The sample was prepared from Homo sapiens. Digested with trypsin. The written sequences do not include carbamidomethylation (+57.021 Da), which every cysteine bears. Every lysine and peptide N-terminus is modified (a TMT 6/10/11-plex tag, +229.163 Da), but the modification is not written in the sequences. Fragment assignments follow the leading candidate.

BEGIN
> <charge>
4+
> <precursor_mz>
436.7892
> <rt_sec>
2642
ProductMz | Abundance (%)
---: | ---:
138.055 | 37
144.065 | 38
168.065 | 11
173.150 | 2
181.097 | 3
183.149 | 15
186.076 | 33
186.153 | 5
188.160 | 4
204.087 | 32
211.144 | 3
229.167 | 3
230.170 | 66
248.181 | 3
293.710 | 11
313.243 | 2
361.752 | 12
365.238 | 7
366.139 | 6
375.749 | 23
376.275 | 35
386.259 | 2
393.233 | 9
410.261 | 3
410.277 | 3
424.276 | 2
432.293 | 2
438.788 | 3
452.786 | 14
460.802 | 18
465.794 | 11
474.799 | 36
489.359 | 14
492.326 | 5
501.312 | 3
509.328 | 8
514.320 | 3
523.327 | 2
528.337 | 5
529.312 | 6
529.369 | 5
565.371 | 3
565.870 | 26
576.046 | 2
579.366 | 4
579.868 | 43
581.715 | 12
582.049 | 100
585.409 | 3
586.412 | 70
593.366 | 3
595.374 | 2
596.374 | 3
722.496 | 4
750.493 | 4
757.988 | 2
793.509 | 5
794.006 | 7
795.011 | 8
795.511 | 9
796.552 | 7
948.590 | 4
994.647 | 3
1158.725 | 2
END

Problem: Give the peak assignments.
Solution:
376.275: y1 +K
489.359: y2 +I
586.412: y3 +P
293.710: y3^2
796.552: y5 +PI
994.647: y7 +PT
393.233: b1 +Y
750.493: b2 +K
375.749: b2^2
424.276: b3^2 +P
948.590: b4 +T
474.799: b4^2
523.327: b5^2 +P
1158.725: b6 +I
579.868: b6^2
465.794: b4-H2O^2
514.320: b5-H2O^2
365.238: a1
722.496: a2
582.049: precursor^3
230.170: whole tag

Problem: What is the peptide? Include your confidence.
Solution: YKPTPIPIK (99%)

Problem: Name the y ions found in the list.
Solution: y1, y2, y3, y5 and y7.

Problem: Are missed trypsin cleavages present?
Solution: No missed sites.

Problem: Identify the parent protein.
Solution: Desmoglein-2 (DSG2, Q14126), residues 368 to 376.